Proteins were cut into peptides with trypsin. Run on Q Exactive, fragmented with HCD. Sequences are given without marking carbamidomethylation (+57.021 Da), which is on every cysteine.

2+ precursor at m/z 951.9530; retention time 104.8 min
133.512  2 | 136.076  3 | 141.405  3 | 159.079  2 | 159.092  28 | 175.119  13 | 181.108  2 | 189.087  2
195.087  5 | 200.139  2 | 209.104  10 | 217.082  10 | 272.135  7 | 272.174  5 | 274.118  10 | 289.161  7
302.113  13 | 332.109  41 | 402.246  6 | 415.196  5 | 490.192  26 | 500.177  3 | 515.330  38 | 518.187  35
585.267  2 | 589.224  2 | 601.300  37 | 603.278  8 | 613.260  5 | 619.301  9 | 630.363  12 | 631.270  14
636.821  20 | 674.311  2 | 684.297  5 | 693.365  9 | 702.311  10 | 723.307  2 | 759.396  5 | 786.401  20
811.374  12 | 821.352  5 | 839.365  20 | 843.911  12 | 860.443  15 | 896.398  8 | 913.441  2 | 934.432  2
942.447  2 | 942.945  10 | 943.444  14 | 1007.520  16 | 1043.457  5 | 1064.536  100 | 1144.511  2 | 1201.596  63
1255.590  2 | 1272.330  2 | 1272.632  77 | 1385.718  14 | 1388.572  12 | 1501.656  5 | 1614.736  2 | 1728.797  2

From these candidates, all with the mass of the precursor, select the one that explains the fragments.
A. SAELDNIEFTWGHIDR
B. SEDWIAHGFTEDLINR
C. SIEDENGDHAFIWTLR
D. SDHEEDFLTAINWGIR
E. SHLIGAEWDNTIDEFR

B, peptide SEDWIAHGFTEDLINR. For the b and y ions, the match counts are 3 for A, 30 for B, 2 for C, 2 for D and 2 for E.

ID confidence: 0.99
Fragment assignments: 1064.536 (y9); 1272.632 (y11); 1201.596 (y10); 332.109 (b3); 515.330 (y4); 601.300 (y10++); 518.187 (b4); 159.092 (immonium W); 490.192 (a4); 786.401 (y13++); 636.821 (y11++); 839.365 (b7); 1007.520 (y8); 860.443 (y7); 943.444 (prec-NH3++); 1385.718 (y12); 631.270 (b5); 175.119 (y1); 302.113 (DW internal); 811.374 (a7); 630.363 (y5); 1388.572 (b12); 843.911 (y14++); 702.311 (b6); 274.118 (DW-CO internal); 217.082 (b2); 942.945 (prec-H2O++); 209.104 (AH internal); 693.365 (y12++); 603.278 (a5); 896.398 (b8); 289.161 (y2); 272.135 (y2-NH3); 402.246 (y3); 684.297 (b6-H2O); 195.087 (HG internal); 759.396 (y6); 1501.656 (b13); 1043.457 (b9); 415.196 (DWI internal); 821.352 (b7-H2O); 613.260 (b5-H2O); 500.177 (b4-H2O); 181.108 (AH-CO internal); 674.311 (a6); 1144.511 (b10); 189.087 (a2); 1728.797 (b15); 1255.590 (y11-NH3); 1614.736 (b14)